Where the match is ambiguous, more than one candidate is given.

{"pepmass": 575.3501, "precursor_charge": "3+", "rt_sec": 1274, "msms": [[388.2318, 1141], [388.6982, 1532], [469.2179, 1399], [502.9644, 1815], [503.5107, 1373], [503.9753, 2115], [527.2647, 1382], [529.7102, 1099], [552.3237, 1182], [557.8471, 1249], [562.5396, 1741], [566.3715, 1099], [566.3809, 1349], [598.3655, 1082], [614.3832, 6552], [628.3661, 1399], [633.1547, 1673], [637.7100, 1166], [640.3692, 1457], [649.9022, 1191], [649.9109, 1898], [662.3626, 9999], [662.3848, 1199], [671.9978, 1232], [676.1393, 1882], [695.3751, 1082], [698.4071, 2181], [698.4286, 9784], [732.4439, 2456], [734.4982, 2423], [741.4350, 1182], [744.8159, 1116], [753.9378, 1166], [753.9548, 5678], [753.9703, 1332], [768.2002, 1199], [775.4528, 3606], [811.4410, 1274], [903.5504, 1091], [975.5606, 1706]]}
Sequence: SLQPAPVKKIPNRYL
Certainty: fairly confident
PTMs: none
Molecular formula: C80H134N22O20
Theoretical neutral mass: 1723.0145 Da
Error: +8.1 ppm
Taxon: Mus musculus
Neutral mass: 1723.028 Da
Order not fixed by the main ion series: S1-Q3, P6-K8, P11-L15
Labelled peaks: 388.23 y(6)^2, 614.38 y(10)^2, 649.90 y(11)^2, 662.36 y(5), 698.43 y(12)^2, 753.94 y(13)-NH3^2, 775.45 y(6), 903.55 y(7)

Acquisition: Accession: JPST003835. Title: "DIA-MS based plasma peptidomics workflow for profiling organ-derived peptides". Species of origin: Mus musculus. Sample conditions: material: liver; extract: endogenous peptide extract. The experiment did not involve protease digestion of the sample. Spectrometer: timsTOF HT.